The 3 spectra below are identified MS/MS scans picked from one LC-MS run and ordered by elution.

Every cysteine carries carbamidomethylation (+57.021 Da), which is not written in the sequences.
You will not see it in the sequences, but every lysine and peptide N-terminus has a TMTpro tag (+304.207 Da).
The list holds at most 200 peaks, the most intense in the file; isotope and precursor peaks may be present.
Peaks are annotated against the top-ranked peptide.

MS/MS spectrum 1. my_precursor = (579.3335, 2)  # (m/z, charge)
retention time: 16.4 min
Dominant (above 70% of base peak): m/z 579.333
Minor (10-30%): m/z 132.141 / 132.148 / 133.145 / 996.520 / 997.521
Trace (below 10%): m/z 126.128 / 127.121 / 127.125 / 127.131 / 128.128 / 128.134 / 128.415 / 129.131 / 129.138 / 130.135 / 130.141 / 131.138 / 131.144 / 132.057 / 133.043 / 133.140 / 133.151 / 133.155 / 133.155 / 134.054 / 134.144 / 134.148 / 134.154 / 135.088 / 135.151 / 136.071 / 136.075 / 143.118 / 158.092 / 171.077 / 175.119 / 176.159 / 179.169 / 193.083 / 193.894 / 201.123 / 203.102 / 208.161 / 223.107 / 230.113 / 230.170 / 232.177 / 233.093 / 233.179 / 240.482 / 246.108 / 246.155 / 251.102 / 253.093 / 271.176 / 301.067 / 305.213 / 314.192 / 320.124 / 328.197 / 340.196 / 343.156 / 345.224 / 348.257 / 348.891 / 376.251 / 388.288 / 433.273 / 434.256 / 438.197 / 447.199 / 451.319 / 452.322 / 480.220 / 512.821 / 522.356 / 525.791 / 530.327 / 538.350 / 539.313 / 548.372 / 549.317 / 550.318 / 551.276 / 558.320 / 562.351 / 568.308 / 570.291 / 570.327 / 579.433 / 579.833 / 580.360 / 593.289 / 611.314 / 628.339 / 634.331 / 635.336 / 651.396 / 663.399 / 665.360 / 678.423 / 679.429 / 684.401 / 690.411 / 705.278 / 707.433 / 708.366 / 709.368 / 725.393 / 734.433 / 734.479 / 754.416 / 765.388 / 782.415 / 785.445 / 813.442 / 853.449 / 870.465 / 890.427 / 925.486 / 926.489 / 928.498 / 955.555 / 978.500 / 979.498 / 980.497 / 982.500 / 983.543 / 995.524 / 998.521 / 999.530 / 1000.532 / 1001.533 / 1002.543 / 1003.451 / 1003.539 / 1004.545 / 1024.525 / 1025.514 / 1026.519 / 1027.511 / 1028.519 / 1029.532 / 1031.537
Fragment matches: 126.128 reporter ion | 127.121 reporter ion | 127.125 reporter ion | 127.131 reporter ion | 128.128 reporter ion | 128.134 reporter ion | 129.131 reporter ion | 129.138 reporter ion | 130.135 reporter ion | 130.141 reporter ion | 131.138 reporter ion | 131.144 reporter ion | 132.141 reporter ion | 132.148 reporter ion | 133.140 reporter ion | 133.145 reporter ion | 133.151 reporter ion | 133.155 reporter ion | 133.155 reporter ion | 134.144 reporter ion | 134.148 reporter ion | 134.154 reporter ion | 135.151 reporter ion | 158.092 y1-17 | 175.119 y1 | 271.176 y2-17 | 305.213 intact tag | 328.197 y3-17 | 345.224 y3 | 348.257 a1 | 376.251 b1 | 433.273 b2 | 438.197 internal PPGEG | 530.327 b3 | 570.327 parent-18^2 | 579.333 parent^2 | 579.833 parent^2 13C | 611.314 y6-17 | 628.339 y6 | 684.401 b5 | 708.366 y7-17 | 709.368 y7-17 13C | 725.393 y7 | 765.388 y8-17 | 782.415 y8 | 785.445 a6 | 813.442 b6 | 870.465 b7 | 955.555 a8 | 983.543 b8
Ranking:
1. AGPPGEGLR [99%]
Chemical formula: C44[13C]7H85N13[15N]2O15

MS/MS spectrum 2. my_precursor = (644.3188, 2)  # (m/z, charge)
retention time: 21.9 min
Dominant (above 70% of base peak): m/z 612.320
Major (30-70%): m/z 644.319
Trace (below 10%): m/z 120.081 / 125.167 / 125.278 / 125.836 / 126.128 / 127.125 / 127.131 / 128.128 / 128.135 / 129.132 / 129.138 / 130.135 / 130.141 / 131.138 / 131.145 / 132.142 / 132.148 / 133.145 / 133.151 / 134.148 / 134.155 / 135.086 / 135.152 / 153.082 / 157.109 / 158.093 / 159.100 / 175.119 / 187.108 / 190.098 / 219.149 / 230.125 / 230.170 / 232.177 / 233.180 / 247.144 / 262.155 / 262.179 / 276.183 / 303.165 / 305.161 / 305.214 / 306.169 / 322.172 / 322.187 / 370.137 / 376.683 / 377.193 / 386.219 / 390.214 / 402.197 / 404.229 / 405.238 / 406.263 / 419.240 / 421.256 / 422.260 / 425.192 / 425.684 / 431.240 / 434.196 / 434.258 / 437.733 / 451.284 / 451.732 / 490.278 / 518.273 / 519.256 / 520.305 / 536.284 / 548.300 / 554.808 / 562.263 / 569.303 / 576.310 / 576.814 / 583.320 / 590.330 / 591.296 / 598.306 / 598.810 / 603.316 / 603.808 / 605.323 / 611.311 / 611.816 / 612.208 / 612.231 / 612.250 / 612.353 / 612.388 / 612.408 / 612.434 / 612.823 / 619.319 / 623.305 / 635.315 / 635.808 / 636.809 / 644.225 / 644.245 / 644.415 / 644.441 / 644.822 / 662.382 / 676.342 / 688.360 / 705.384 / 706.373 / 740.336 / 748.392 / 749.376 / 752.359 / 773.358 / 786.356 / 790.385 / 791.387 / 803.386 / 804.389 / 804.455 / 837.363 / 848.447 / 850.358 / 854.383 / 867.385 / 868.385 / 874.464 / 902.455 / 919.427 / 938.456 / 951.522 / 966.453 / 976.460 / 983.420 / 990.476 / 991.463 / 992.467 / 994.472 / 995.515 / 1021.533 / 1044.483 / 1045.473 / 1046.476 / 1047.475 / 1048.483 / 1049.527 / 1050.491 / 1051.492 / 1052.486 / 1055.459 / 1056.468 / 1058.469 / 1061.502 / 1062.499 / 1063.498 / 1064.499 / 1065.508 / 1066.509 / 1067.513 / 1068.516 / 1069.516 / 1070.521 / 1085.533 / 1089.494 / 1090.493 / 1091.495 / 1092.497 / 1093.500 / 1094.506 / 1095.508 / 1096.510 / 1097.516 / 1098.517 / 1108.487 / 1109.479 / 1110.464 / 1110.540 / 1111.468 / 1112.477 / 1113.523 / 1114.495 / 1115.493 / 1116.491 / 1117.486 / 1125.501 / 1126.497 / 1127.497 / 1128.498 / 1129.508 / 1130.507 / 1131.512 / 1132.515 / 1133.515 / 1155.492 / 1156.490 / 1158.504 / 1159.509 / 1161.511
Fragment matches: 120.081 Imm-F | 126.128 reporter ion | 127.125 reporter ion | 127.131 reporter ion | 128.128 reporter ion | 128.135 reporter ion | 129.132 reporter ion | 129.138 reporter ion | 130.135 reporter ion | 130.141 reporter ion | 131.138 reporter ion | 131.145 reporter ion | 132.142 reporter ion | 132.148 reporter ion | 133.145 reporter ion | 133.151 reporter ion | 134.148 reporter ion | 134.155 reporter ion | 135.152 reporter ion | 157.109 y1-18 | 158.093 y1-17 | 175.119 y1 | 305.161 y2-17 | 305.214 intact tag | 322.187 y2 | 404.229 y3-17 | 406.263 a1 | 421.256 y3 | 422.260 y3 13C | 434.258 b1 | 518.273 y4-18 | 519.256 y4-17 | 520.305 a2 | 536.284 y4 | 548.300 b2 | 605.323 b3 | 612.320 parent-64^2 | 619.319 y5-64 | 635.315 parent-18^2 | 635.808 parent-17^2 | 644.319 parent^2 | 644.822 parent^2 13C | 676.342 y6-64 | 688.360 b4-64 | 740.336 y6 | 752.359 b4 | 790.385 y7-64 | 791.387 y7-64 13C | 803.386 b5-64 | 804.389 b5-64 13C | 837.363 y7-17 | 850.358 b5-17 | 854.383 y7 | 867.385 b5 | 868.385 b5 13C | 902.455 b6-64 | 938.456 a6 | 966.453 b6 | 1049.527 b7-64 | 1085.533 a7 | 1095.508 b7-18 | 1096.510 b7-18 13C | 1097.516 b7-18 13C2 | 1098.517 b7-18 13C3 | 1113.523 b7
Ranking:
1. ENGM(ox)DVFR [90%]
Chemical formula: C48[13C]7H87N13[15N]2O18S

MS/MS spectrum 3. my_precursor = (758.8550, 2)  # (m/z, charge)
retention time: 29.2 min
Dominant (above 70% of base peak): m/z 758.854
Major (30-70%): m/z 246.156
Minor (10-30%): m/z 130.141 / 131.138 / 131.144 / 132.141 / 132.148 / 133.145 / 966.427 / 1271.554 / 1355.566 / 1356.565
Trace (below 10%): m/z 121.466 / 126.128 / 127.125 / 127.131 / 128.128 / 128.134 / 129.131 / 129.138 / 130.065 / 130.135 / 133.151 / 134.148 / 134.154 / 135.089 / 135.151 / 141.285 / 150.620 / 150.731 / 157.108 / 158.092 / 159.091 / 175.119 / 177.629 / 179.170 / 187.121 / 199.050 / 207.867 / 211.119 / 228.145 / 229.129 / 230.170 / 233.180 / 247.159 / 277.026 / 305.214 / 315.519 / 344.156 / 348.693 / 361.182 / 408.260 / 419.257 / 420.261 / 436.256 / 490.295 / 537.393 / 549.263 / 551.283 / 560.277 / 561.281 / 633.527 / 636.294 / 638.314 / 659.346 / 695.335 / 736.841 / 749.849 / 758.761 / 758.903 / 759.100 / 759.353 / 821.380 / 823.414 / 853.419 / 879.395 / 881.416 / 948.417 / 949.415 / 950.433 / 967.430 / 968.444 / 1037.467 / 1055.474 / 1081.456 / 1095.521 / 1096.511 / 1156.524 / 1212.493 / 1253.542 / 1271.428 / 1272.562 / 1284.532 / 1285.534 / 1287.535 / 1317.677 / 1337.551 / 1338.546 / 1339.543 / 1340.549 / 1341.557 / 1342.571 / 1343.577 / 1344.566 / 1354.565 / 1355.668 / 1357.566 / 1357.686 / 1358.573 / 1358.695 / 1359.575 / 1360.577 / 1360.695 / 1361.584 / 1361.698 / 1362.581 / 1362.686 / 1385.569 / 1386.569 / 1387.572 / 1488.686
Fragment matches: 126.128 reporter ion | 127.125 reporter ion | 127.131 reporter ion | 128.128 reporter ion | 128.134 reporter ion | 129.131 reporter ion | 129.138 reporter ion | 130.135 reporter ion | 130.141 reporter ion | 131.138 reporter ion | 131.144 reporter ion | 132.141 reporter ion | 132.148 reporter ion | 133.145 reporter ion | 133.151 reporter ion | 134.148 reporter ion | 134.154 reporter ion | 135.151 reporter ion | 157.108 y1-18 | 158.092 y1-17 | 159.091 Imm-W | 175.119 y1 | 228.145 y2-18 | 229.129 y2-17 | 246.156 y2 | 247.159 y2 13C | 305.214 intact tag | 344.156 y3-17 | 361.182 y3 | 408.260 a1 | 436.256 b1 | 549.263 y5 | 551.283 b2 | 636.294 y6 | 638.314 b3 | 695.335 b4 | 749.849 parent-18^2 | 758.854 parent^2 | 759.353 parent^2 13C | 853.419 a5 | 879.395 y8 | 881.416 b5 | 948.417 y9-18 | 949.415 y9-18 13C | 950.433 b6-18 | 966.427 y9 | 967.430 y9 13C | 968.444 b6 | 1037.467 b7-18 | 1055.474 b7 | 1081.456 y10 | 1156.524 b8 | 1253.542 b9-18 | 1271.554 b9 | 1272.562 b9 13C
Ranking:
1. MDSGWSSTDAR [99%]
Chemical formula: C56[13C]7H98N16[15N]2O23S

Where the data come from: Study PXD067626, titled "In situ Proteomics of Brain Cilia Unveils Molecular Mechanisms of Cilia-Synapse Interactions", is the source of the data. Species of origin: Mus musculus. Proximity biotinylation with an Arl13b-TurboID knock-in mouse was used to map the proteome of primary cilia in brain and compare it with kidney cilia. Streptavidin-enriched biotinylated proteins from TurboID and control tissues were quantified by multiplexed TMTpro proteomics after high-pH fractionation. Sample details: extract: streptavidin-enriched biotinylated proteins; fraction: fraction 4. The proteins underwent trypsin digestion. Acquired with HCD fragmentation.